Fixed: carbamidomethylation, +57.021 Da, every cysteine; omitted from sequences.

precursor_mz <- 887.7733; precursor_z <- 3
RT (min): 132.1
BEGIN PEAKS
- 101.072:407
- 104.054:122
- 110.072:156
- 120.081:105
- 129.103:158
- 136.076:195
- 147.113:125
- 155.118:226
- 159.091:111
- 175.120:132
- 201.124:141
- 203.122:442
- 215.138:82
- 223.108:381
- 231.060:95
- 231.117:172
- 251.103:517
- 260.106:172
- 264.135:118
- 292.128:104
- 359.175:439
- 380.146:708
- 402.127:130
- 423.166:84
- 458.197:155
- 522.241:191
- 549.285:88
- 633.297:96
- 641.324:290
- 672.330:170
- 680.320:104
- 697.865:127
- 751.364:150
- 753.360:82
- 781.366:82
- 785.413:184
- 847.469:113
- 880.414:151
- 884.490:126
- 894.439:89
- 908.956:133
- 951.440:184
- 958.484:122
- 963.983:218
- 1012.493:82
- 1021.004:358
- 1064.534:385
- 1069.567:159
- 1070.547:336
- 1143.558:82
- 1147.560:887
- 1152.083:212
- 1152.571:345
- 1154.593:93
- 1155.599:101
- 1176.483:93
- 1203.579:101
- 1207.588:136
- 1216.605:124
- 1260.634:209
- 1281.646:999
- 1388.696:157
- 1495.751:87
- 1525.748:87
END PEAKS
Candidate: VMQYVNGAATTHQLPVAEAMLTCR (99%)
Modifications: only the fixed ones | Chemical formula: C113H185N33O35S3 | Mass error: +4.0 ppm | Explained intensity: 47% | Bonds covered: 15 of 23 | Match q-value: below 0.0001 | Neutral mass: 2660.298 Da
Peak labels: 175.12 [y1], 549.29 [y4], 680.32 [y5], 751.36 [y6], 880.41 [y7], 951.44 [y8], 1147.56 [y10], 1260.63 [y11], 1388.70 [y12], 1525.75 [y13], 963.98 [y18^2+], 1021.00 [y19^2+], 1070.55 [y20^2+], 1152.08 [y21^2+], 231.12 [b2], 359.18 [b3], 522.24 [b4], 1012.49 [y19-NH3^2+], 1143.56 [y21-NH3^2+], 1207.59 [y22-NH3^2+], 203.12 [a2], 215.14 [int(LT)], 260.11 [int(MQ)], 264.14 [int(QY-CO)], 292.13 [int(QY)], 101.07 [imm(Q)], 104.05 [imm(M)], 110.07 [imm(H)], 136.08 [imm(Y)]

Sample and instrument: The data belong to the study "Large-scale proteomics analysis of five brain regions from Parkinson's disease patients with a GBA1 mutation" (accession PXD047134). Sample from Homo sapiens. Sample details: material: brain tissue; clinical group: idiopathic Parkinson's disease. Proteolysis: trypsin. Which instrument and fragmentation? Q Exactive HF and HCD.